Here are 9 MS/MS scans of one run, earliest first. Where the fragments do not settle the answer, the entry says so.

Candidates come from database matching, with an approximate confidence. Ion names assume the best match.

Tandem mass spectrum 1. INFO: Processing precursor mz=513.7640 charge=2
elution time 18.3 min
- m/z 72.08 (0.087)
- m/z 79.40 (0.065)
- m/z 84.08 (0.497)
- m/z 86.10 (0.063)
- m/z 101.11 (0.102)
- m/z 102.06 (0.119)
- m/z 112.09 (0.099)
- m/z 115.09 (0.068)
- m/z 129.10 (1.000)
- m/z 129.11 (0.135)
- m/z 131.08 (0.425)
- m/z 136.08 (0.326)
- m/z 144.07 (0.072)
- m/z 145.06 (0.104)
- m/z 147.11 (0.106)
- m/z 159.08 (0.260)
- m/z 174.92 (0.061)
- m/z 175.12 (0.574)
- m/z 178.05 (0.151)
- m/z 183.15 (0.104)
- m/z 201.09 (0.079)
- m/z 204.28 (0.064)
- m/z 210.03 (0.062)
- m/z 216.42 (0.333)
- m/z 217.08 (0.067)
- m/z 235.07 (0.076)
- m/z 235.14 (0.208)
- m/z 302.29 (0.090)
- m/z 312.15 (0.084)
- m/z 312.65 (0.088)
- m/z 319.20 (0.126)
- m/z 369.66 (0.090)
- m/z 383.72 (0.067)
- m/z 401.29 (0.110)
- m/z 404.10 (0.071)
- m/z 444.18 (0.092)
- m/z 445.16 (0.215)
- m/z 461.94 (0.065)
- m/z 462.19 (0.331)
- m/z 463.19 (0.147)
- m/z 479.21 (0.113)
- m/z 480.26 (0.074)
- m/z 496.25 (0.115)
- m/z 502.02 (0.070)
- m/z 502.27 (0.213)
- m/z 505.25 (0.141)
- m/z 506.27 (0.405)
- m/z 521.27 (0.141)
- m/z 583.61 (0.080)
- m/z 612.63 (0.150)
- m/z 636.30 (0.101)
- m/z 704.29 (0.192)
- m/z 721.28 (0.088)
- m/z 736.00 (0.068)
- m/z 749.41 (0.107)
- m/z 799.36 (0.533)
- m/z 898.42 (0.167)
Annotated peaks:
175.12 → y1
521.27 → y5
636.30 → y6
799.36 → y7
898.42 → y8
101.11 → a1
505.25 → parent-NH3²⁺
72.08 → immonium V
84.08 → immonium K-NH3
112.09 → immonium R-NH3
129.11 → immonium R
136.08 → immonium Y
Candidate: KVYDSSATR 95%
Precursor mass error: -0.7 ppm

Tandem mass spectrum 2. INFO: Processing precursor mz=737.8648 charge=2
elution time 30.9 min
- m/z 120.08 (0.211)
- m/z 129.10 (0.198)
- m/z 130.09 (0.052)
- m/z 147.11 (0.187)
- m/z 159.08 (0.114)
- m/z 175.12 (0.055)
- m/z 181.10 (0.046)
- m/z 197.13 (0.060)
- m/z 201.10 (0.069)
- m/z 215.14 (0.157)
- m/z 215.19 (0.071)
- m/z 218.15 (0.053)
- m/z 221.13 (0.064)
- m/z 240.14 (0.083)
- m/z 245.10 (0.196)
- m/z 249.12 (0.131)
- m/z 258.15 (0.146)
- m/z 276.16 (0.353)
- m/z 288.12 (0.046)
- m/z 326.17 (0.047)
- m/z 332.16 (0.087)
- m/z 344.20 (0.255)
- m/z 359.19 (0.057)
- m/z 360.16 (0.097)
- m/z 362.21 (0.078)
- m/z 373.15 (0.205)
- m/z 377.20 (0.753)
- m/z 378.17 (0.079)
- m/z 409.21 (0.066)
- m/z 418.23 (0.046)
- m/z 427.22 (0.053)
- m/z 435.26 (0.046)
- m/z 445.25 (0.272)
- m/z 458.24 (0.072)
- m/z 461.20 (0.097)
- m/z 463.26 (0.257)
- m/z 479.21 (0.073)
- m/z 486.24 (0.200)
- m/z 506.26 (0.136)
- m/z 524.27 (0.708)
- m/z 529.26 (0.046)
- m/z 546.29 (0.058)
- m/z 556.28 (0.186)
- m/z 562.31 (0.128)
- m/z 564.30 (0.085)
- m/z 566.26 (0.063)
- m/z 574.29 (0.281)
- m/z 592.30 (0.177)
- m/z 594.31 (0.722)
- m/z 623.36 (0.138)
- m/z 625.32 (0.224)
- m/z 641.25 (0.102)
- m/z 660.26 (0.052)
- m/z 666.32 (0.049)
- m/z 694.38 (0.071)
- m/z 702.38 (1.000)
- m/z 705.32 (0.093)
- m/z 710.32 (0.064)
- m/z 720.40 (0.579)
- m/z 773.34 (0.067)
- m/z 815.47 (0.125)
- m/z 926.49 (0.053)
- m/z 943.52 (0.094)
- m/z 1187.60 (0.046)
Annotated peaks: none
Candidate: unknown

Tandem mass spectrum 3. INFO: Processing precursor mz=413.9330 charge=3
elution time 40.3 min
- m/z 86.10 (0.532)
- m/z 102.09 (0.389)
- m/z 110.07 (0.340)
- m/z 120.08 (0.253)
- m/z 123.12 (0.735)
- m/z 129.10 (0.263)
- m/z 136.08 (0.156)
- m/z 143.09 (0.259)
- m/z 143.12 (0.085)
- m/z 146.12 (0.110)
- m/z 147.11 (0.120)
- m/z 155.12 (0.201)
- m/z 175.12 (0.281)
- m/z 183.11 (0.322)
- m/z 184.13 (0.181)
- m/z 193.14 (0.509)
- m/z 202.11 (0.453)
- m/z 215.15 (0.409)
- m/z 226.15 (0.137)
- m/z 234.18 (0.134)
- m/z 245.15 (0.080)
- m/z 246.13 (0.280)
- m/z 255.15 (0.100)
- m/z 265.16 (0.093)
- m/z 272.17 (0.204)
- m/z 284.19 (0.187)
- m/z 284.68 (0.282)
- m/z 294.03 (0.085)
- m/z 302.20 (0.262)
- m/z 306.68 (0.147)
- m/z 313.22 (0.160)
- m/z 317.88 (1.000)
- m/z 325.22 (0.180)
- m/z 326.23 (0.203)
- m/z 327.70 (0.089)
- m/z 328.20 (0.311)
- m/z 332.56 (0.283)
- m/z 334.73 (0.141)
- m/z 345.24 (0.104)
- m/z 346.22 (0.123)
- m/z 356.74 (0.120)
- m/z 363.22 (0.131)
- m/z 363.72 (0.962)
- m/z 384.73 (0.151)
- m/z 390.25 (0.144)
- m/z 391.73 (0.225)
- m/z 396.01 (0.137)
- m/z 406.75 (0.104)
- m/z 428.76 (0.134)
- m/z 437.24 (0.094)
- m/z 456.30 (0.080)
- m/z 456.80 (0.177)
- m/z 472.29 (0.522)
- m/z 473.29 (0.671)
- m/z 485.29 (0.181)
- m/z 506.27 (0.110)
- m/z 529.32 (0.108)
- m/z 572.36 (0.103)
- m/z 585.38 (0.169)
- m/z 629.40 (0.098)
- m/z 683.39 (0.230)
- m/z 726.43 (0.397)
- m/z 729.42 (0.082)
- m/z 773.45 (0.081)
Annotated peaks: none
Candidate: no confident match

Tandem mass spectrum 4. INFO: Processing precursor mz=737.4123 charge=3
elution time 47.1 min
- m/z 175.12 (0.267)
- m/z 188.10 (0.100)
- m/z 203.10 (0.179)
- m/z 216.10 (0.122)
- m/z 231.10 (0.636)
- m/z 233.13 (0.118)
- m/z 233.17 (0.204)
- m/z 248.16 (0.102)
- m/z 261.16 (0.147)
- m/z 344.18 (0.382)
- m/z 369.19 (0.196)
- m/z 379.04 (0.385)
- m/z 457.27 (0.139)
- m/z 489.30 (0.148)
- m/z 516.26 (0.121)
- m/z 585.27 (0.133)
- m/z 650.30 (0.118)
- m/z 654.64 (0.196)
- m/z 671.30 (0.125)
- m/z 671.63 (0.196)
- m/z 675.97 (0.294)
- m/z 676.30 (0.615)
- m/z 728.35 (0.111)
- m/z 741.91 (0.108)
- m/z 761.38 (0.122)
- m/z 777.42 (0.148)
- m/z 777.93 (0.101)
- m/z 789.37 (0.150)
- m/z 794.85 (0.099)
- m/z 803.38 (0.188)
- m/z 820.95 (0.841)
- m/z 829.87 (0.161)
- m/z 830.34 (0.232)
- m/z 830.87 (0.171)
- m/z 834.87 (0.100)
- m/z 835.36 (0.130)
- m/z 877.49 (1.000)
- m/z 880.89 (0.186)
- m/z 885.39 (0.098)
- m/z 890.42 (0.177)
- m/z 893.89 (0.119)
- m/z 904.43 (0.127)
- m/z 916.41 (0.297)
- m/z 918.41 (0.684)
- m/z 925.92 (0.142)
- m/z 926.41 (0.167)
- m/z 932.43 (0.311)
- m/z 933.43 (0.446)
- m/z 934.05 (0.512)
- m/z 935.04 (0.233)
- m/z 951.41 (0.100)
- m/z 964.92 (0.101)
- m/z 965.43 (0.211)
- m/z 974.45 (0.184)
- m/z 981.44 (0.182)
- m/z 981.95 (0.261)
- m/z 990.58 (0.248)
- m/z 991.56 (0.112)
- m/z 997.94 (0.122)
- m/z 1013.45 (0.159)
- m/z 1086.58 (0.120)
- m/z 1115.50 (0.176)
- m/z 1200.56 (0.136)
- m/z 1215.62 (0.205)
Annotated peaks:
175.12 → y1
741.91 → y13²⁺
820.95 → y15²⁺
877.49 → y16²⁺
990.58 → y18²⁺
231.10 → b2
344.18 → b3
457.27 → b4
203.10 → a2
Candidate: TEIIISATRPQNVLGEKGQR 90%
Precursor mass error: -1.3 ppm

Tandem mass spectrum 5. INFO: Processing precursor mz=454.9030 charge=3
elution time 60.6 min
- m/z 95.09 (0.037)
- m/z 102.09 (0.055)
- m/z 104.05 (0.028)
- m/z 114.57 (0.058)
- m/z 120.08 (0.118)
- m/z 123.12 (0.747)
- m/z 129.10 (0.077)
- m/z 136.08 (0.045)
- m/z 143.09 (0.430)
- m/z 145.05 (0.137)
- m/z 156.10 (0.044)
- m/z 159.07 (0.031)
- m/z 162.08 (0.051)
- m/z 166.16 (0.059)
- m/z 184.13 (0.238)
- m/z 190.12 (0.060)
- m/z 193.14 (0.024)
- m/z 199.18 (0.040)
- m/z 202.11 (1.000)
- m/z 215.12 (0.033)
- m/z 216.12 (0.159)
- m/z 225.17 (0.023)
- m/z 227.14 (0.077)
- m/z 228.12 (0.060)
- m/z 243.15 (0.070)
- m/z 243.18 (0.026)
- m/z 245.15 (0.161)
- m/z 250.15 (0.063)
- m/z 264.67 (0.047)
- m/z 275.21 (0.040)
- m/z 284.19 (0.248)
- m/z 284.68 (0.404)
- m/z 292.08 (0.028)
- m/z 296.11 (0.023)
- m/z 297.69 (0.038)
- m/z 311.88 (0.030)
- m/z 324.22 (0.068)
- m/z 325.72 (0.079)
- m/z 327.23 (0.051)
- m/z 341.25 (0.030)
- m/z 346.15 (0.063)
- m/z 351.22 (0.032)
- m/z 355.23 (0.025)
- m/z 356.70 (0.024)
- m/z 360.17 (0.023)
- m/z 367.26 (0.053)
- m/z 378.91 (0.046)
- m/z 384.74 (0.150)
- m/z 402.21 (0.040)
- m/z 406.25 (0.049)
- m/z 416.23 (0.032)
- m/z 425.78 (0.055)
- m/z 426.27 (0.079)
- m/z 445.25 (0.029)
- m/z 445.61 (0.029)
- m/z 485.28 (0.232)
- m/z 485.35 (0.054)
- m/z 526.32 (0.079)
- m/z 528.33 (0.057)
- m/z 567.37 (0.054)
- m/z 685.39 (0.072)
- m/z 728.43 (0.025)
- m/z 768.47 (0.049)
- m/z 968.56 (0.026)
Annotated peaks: none
Candidate: unknown

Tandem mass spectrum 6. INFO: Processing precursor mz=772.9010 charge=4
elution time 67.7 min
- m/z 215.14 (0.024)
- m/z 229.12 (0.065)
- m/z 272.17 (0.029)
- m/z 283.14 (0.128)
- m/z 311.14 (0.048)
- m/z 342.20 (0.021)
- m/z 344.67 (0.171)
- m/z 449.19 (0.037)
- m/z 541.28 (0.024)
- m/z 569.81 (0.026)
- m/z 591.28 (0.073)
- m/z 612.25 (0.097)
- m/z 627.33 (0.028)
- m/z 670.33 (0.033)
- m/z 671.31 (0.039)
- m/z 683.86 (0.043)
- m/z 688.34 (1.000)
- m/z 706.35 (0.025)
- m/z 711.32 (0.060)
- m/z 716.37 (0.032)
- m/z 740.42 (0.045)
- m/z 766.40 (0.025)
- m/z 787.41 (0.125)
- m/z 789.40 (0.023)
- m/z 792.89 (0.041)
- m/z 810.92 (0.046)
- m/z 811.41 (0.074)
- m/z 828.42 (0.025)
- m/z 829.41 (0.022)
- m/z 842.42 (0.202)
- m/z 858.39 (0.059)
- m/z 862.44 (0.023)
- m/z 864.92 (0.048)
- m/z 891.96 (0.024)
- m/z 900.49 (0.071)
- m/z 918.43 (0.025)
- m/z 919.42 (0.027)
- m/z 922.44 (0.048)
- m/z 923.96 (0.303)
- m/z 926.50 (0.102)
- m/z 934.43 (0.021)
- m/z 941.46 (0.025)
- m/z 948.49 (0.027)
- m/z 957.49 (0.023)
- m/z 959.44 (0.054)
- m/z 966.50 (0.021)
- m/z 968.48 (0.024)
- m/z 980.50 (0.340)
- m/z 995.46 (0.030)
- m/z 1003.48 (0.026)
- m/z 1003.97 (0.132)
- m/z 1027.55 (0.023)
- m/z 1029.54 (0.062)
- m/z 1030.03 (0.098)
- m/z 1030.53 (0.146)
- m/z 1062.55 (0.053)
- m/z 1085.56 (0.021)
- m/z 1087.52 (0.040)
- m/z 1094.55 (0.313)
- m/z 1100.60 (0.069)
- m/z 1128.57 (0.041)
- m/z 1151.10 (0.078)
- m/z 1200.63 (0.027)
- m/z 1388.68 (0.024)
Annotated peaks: none
Candidate: none found
Part of the spectrum fits: KPM[+15.9949]GLVLEEDERGNVYIVEIVPGSNASR, charge 4, m/z 772.65; its peaks: y6 591.28, y7 688.34, y8 787.41, y9 900.49, y10 1029.54

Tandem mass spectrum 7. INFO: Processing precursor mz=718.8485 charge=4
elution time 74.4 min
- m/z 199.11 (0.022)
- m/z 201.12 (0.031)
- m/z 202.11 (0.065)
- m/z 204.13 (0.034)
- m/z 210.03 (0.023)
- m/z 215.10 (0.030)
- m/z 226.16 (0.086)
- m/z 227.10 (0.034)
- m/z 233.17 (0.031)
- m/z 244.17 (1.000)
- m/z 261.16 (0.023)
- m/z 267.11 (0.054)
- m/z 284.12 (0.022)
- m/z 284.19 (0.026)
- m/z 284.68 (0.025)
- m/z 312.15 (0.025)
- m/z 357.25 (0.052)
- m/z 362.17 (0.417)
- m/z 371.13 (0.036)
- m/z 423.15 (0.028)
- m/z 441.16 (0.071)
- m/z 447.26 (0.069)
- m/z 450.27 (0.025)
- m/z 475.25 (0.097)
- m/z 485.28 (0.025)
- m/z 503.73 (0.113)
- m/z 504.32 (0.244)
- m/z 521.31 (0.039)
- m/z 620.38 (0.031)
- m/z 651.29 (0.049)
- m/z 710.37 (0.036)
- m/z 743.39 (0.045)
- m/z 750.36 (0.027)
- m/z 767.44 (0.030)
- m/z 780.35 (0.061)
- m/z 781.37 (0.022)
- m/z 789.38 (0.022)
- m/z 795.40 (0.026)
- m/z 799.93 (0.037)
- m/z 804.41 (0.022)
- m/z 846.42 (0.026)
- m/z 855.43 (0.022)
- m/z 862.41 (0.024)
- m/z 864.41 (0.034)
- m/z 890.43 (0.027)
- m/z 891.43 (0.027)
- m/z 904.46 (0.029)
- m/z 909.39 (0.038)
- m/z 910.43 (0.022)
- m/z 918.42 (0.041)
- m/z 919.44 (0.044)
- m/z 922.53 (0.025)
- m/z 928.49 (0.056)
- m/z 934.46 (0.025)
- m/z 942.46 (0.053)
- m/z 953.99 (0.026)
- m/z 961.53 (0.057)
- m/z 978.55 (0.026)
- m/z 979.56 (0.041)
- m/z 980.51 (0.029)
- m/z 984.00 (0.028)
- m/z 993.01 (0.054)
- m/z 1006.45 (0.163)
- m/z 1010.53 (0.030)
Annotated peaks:
475.25 → y4
362.17 → y6²⁺
780.35 → y7
909.39 → y8
1006.45 → y9
503.73 → y9²⁺
910.43 → y23³⁺
441.16 → b3
651.29 → b5
750.36 → b6
864.41 → b7
201.12 → y2-NH3
423.15 → b3-H2O
795.40 → b13-NH3²⁺
284.12 → PEG internal
Candidate: E[+14.0157]HC[+57.0215]PIVNLDKLWSM[+15.9949]LPEGTM[+15.9949]EQAK 70%; else something else 30%

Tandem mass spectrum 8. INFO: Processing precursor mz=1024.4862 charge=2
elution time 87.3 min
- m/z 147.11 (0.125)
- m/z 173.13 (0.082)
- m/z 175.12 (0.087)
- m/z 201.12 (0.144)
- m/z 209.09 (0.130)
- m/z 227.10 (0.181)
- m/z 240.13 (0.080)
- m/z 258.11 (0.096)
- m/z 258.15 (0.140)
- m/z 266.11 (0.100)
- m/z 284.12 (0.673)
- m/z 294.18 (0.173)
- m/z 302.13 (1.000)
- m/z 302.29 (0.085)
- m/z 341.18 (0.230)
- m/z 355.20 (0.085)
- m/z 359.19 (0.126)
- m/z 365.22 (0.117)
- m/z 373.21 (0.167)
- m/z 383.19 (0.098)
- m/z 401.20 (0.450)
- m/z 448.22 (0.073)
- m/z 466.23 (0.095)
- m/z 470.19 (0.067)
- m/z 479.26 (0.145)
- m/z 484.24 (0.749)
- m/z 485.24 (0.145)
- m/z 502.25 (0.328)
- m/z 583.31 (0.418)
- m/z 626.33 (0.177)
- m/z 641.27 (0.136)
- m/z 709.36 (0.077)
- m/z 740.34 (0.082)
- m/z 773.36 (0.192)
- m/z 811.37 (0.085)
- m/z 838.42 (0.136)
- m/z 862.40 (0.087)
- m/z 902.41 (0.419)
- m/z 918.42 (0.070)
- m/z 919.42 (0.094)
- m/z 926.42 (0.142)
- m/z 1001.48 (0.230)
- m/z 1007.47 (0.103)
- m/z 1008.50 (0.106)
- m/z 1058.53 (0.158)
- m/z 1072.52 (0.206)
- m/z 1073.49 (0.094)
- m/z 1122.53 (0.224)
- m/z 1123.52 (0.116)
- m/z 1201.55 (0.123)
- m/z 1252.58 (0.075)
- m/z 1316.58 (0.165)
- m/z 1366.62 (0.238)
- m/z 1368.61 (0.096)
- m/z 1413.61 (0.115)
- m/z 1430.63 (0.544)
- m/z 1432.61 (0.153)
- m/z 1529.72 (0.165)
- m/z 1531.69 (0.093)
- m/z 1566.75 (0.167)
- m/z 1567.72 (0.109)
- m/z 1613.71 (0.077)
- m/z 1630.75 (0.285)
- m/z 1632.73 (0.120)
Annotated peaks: none
Candidate: no reliable match

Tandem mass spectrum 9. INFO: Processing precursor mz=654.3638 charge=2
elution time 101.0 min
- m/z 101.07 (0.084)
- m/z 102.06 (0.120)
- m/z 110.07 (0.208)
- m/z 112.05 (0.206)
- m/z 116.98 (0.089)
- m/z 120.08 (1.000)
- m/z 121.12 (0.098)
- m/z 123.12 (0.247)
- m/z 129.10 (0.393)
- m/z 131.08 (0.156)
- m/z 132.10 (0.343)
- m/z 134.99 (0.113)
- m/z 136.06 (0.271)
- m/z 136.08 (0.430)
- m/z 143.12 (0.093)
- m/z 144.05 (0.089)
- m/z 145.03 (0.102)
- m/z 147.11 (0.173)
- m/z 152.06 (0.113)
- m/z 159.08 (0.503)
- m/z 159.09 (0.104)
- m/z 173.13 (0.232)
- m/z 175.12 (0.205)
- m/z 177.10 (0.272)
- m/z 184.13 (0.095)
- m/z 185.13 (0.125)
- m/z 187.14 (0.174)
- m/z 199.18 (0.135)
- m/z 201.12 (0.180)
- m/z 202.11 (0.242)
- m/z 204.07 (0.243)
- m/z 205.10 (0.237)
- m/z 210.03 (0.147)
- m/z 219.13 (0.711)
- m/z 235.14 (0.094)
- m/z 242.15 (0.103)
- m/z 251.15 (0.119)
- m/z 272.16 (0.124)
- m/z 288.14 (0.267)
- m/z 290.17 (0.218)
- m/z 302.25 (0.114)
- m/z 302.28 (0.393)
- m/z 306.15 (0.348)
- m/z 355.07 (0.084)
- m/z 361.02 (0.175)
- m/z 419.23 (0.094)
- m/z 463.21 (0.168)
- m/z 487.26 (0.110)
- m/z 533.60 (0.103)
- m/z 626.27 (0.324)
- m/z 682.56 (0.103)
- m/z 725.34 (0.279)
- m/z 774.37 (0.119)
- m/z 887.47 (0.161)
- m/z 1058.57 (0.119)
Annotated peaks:
132.10 → y1
219.13 → y2
290.17 → y3
205.10 → b2
306.15 → b3
419.23 → b4
201.12 → y2-H2O
272.16 → y3-H2O
288.14 → b3-H2O
887.47 → b9-H2O
177.10 → a2
101.07 → immonium Q
120.08 → immonium F
Candidate: GFTLSSAQLIASL 90%
Precursor mass error: -0.2 ppm

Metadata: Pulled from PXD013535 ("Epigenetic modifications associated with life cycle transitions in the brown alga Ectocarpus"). Source species: Ectocarpus siliculosus. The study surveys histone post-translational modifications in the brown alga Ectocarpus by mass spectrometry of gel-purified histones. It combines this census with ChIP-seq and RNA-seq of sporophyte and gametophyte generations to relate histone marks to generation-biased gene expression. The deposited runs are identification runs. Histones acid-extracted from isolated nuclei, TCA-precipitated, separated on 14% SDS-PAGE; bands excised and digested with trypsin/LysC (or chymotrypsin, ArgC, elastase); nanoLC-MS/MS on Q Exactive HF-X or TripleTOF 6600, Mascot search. Protease for the digest: trypsin. Mass spectrometer Q Exactive HF-X, fragmentation HCD.